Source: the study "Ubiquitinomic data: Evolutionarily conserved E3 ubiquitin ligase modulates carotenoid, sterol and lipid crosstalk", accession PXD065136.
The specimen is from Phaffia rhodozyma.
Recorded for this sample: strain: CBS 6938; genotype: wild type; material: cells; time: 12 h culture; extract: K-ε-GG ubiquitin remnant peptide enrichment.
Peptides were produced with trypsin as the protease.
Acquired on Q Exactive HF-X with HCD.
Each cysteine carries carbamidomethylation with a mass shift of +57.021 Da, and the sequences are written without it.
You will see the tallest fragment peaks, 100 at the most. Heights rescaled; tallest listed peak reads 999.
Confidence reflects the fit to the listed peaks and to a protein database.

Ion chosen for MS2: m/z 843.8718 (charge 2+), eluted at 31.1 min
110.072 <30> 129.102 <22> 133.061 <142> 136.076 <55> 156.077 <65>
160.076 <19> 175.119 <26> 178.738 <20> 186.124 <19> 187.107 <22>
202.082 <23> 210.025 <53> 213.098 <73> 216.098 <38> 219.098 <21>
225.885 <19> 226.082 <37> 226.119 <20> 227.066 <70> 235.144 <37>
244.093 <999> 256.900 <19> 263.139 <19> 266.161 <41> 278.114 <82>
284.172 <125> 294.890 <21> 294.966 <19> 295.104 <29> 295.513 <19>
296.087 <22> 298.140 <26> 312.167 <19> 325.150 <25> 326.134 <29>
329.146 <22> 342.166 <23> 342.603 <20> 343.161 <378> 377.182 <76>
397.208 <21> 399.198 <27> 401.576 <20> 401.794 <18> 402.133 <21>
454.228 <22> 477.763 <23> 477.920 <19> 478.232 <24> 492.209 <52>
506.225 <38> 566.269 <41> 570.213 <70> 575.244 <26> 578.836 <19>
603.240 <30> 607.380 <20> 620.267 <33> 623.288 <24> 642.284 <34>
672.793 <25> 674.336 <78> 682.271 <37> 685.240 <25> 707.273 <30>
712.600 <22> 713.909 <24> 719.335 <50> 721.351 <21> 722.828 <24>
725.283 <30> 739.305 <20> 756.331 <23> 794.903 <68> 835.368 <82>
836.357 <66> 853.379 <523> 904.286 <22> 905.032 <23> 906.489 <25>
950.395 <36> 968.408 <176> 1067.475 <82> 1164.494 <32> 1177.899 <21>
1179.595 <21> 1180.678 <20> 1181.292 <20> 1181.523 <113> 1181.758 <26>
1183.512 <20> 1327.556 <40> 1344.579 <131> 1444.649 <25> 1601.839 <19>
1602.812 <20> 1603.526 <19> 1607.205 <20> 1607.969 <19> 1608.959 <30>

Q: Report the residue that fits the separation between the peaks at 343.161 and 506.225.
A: Taking the difference yields 163.064, in agreement with tyrosine (Y), residue mass 163.063.

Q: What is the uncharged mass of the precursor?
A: The value is 1685.729 Da, the product of (m/z − 1.00728) and 2.

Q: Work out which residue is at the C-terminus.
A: It is lysine (K).

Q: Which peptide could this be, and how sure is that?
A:
1) DQVYNVDPNNEDHK	0.99

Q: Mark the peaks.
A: imm. H = 110.072, y1-H2O = 129.102, imm. Y = 136.076, a2 = 216.098, b2-H2O = 226.082, b2-NH3 = 227.066, int VY-CO = 235.144, b2 = 244.093, int VY = 263.139, y2-H2O = 266.161, int YN = 278.114, y2 = 284.172, b3-H2O = 325.150, b3-NH3 = 326.134, int NVD = 329.146, b3 = 343.161, int VYN = 377.182, y3 = 399.198, a4 = 478.232, int YNVD = 492.209, b4 = 506.225, int PNNED = 570.213, b5-NH3 = 603.240, b5 = 620.267, y5 = 642.284, y11²⁺ = 672.793, int PNNEDH = 707.273, b6 = 719.335, y6-NH3 = 739.305, y6 = 756.331, y7-NH3 = 836.357, y7 = 853.379, y8-H2O = 950.395, y8 = 968.408, y9 = 1067.475, y10-NH3 = 1164.494, y10 = 1181.523, y11-NH3 = 1327.556, y11 = 1344.579

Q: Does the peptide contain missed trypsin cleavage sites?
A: No.